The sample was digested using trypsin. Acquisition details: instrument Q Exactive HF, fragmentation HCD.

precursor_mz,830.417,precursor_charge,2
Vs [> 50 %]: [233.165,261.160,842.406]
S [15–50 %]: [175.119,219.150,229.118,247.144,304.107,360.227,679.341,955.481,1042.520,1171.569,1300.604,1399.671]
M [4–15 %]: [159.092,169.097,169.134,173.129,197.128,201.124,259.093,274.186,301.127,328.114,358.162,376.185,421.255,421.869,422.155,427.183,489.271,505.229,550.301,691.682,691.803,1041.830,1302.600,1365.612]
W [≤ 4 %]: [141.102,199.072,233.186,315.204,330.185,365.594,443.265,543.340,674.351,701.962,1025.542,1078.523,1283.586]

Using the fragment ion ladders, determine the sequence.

For precursor m/z 830.417 and charge 2+: neutral mass 1658.819 Da.

The y series goes from the C-terminus, and its starting value is water plus a proton (19.018):
y1 175.119: +156.101 = R
y2 274.186: +99.067 = V
y3 421.255: +147.069 = F
y4 550.301: +129.046 = E
y5 679.341: +129.040 = E
y6 842.406: +163.065 = Y
y7 955.481: +113.075 = L/I
y8 1042.520: +87.039 = S
y9 1171.569: +129.049 = E
y10 1300.604: +129.035 = E
y11 1399.671: +99.067 = V
Remaining mass between the last y ion and MH+: 260.16 = a gap that fits F + L/I (order open)

Reading the b ions from the N-terminus, with a proton (1.007) as the start:
b2 261.160: +260.153 = a gap that fits F + L/I (order open)
b3 360.227: +99.067 = V
b4 489.271: +129.044 = E

So far the sequence reads (260.153 Da)VEESLYEEFVR, with masses in place of the unread parts. Each L may be isoleucine.

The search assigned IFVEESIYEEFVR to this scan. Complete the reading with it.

260.153: IF, 260.152 by calculation
Whole peptide: calculated 1658.819 Da, measured 1658.819.

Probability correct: 99%
Explained peaks: [(173.129, "internal SI-CO"), (175.119, "y1+"), (201.124, "internal SI"), (219.150, "internal FV-CO"), (229.118, "internal VE"), (233.165, "a2+"), (247.144, "internal FV"), (259.093, "internal EE"), (261.160, "b2+"), (274.186, "y2+"), (358.162, "internal VEE"), (360.227, "b3+"), (376.185, "internal FVE"), (421.255, "y3+"), (422.155, "internal YEE"), (489.271, "b4+"), (505.229, "internal FVEE"), (550.301, "y4+"), (679.341, "y5+"), (842.406, "y6+"), (955.481, "y7+"), (1042.520, "y8+"), (1171.569, "y9+"), (1283.586, "y10-NH3+"), (1300.604, "y10+"), (1399.671, "y11+")]